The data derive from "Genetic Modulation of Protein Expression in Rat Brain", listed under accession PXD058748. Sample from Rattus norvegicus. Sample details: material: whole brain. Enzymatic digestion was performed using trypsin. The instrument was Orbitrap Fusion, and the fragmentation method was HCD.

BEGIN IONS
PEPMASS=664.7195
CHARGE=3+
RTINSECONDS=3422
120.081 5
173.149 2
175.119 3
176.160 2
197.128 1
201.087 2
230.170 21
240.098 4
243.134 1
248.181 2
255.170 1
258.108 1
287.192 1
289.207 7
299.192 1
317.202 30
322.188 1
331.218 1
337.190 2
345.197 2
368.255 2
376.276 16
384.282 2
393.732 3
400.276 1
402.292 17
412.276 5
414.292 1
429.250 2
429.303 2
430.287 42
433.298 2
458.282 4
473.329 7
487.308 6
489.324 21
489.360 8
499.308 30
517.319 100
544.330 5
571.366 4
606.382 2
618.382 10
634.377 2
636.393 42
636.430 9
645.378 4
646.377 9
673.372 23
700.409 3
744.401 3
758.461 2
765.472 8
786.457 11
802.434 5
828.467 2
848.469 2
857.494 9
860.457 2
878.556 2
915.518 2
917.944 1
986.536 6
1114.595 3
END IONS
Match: (+229.16)-TVNELAEQLEFIK(+229.16) (99%)
Chemical formula: C85[13C]8H152N18[15N]2O27 | Mass error: +1.1 ppm | Intensity explained: 37% | Backbone bonds with an ion: 12 of 12 | Protein: Laminin subunit beta-1 (Lamb1, A0A8I5ZQ25) | Position in protein: 1346-1358 | Protein's organism: Rattus norvegicus | Neutral mass: 1991.137 Da
Peak labels:
| m/z | ion |
|---|---|
| 430.29 | b(2) |
| 673.37 | b(4) |
| 230.17 | intact tag |
| 402.29 | a(2) |
| 376.28 | y(1) |
| 786.46 | b(5) |
| 857.49 | b(6) |
| 636.43 | y(3) |
| 489.36 | y(2) |
| 765.47 | y(4) |
| 986.54 | b(7) |
| 120.08 | immonium F |
| 544.33 | b(3) |
| 412.28 | b(2)-H2O |
| 645.38 | a(4) |
| 1114.60 | b(8) |
| 878.56 | y(5) |
| 758.46 | a(5) |
| 331.22 | b(1) |